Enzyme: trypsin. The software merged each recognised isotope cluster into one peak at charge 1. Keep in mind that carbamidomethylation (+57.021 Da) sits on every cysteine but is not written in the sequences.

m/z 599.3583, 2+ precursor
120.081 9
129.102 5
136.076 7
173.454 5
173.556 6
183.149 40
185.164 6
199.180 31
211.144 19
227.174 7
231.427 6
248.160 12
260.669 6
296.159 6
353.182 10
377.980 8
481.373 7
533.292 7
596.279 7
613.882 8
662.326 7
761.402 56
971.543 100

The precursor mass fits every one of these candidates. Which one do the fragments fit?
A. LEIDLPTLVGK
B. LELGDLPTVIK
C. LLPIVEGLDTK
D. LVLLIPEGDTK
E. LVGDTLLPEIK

Best fit: C
b and y ions that find a matching peak: 0 for A, 0 for B, 6 for C, 1 for D and 0 for E.

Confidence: 0.99
Peak identities: 971.54: y9, 761.40: y7, 183.15: int. LP-CO, 199.18: a2, 211.14: int. LP, 248.16: y2, 662.33: y6, 533.29: y5, 227.17: b2, 129.10: y1-H2O